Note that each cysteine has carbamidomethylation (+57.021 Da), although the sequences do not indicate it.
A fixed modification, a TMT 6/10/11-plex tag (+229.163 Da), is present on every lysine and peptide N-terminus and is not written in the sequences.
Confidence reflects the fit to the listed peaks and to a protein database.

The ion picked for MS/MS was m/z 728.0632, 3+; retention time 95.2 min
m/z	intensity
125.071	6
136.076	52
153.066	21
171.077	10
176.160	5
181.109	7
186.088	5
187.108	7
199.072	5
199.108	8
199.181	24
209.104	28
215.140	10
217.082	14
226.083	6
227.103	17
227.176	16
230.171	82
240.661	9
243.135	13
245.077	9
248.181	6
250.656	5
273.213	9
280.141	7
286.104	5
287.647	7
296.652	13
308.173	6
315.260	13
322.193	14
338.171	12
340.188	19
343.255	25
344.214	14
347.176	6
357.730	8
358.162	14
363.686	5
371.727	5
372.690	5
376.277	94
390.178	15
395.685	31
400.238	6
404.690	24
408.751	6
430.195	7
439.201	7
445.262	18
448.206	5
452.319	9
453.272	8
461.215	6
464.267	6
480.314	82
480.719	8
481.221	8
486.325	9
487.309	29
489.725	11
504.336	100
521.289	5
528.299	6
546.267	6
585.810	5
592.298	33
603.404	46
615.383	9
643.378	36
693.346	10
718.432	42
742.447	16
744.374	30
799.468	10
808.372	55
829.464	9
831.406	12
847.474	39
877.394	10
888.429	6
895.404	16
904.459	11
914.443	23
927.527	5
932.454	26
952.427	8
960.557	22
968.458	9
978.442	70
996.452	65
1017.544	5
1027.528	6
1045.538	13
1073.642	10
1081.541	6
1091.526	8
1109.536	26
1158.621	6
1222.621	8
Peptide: NTM[Oxidation]TDSTILLEDVQK, probability 99%
Chemical formula: C87[13C]8H162N20[15N]2O33S
Calculated monoisotopic mass: 2181.1604 Da
Protein match: Unconventional myosin-Va (Myo5a, Q99104)
Location: 1287-1301
Measured neutral mass: 2181.168 Da
Order taken from the database: none
Fragment annotation: 376.28 -> y1 | 504.34 -> y2 | 603.40 -> y3 | 718.43 -> y4 | 847.47 -> y5 | 960.56 -> y6 | 1073.64 -> y7 | 344.21 -> b1 | 445.26 -> b2 | 592.30 -> b3 | 693.35 -> b4 | 808.37 -> b5 | 895.40 -> b6 | 996.45 -> b7 | 1109.54 -> b8 | 1222.62 -> b9 | 486.33 -> y2-H2O | 487.31 -> y2-NH3 | 829.46 -> y5-H2O | 528.30 -> b3-CH4SO | 744.37 -> b5-CH4SO | 831.41 -> b6-CH4SO | 877.39 -> b6-H2O | 932.45 -> b7-CH4SO | 978.44 -> b7-H2O | 1045.54 -> b8-CH4SO | 1091.53 -> b8-H2O | 1158.62 -> b9-CH4SO | 968.46 -> a7 | 1081.54 -> a8 | 199.07 -> internal-TD-H2O | 199.18 -> internal-IL-CO | 215.14 -> internal-TI | 217.08 -> internal-TD | 227.18 -> internal-IL | 243.14 -> internal-LE | 245.08 -> internal-ED | 358.16 -> internal-LED | 230.17 -> intact tag

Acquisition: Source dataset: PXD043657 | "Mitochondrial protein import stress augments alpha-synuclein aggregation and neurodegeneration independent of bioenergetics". The biological material was derived from Mus musculus. The sample: material: spinal cord, Triton X-100 insoluble fraction; extract: 0.5% Triton X-100 insoluble fraction. Enzyme: trypsin. What were the spectra measured on? Orbitrap Fusion Lumos.